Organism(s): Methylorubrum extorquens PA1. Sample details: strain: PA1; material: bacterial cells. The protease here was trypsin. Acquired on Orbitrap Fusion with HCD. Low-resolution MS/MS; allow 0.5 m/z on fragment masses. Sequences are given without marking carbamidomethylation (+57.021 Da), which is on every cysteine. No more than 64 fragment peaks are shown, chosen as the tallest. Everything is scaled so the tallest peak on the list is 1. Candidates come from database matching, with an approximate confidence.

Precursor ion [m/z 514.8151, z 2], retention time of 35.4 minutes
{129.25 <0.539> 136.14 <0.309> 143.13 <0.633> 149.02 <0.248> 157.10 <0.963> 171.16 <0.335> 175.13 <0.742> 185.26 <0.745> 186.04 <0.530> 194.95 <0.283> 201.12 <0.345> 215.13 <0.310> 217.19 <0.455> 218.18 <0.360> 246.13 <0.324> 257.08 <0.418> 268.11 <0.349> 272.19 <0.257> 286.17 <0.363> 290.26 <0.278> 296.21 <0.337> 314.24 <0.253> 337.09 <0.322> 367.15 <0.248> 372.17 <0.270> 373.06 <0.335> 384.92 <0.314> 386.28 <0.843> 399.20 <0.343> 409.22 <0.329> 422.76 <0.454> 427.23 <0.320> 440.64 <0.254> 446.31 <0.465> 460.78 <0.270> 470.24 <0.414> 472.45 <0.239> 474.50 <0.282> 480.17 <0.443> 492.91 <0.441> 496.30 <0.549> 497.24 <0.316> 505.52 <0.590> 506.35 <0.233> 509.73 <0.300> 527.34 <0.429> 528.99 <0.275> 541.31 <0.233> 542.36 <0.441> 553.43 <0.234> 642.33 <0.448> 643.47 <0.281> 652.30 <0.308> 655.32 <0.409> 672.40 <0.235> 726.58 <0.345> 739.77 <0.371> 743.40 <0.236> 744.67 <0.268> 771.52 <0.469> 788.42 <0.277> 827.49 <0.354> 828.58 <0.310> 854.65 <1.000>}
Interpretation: ALTALIRDR
Match confidence: firm, 99%
Formula: C44H81N15O13
Precursor mass error: +1.8 ppm
Share of listed intensity explained: 27%
Protein: Carbamoyl phosphate synthase small chain (carA, A0AAX3WGI1)
Residues: 149-157
Residues whose order the peaks leave open: A1-L2
Peak annotations: 854.65 = b8 | 157.10 = a2 or y1-H2O | 185.26 = b2 | 175.13 = y1 | 446.31 = y3 | 422.76 = y7 2+ | 470.24 = b5 | 286.17 = b3 | 290.26 = y2 | 372.17 = y6 2+ | 272.19 = y2-H2O | 743.40 = y6 | 672.40 = y5 | 541.31 = y4-H2O